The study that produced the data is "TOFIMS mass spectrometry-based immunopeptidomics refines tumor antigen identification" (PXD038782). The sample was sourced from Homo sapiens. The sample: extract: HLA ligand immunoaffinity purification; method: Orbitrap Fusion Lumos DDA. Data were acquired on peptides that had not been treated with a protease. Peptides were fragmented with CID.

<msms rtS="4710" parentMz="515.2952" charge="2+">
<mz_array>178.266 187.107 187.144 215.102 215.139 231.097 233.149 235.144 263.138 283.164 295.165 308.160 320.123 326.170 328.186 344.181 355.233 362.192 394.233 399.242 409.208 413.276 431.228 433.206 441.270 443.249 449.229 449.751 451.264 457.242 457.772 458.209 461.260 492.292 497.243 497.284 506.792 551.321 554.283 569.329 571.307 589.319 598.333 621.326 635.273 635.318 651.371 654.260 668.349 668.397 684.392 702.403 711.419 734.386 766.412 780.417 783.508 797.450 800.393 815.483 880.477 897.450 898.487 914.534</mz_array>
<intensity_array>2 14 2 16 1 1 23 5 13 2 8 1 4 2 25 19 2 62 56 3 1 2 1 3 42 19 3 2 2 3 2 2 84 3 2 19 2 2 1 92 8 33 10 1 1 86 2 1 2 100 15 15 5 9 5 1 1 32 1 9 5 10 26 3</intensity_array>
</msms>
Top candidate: DVLLQVETI
Match probability: 0.99
Also possible: -
Mods: none
Monoisotopic mass: 1028.5754 Da
Precursor error: +0.5 ppm
Intensity explained: 66%
Bonds covered: 7 of 8
Taxon: Homo sapiens
Neutral mass: 1028.576 Da
Order not shown by the fragments: D1-V2
Assignments:
187.107 → a2
215.102 → b2
215.139 → y2-H2O
231.097 → internal-ET
233.149 → y2
328.186 → b3
344.181 → y3-H2O
355.233 → internal-LLQ
362.192 → y3
413.276 → a4
441.270 → b4
443.249 → y4-H2O
461.260 → y4
551.321 → b5-H2O
569.329 → b5
571.307 → y5-H2O
589.319 → y5
651.371 → b6-NH3
668.397 → b6
684.392 → y6-H2O
702.403 → y6
780.417 → b7-NH3
815.483 → y7
880.477 → b8-H2O
898.487 → b8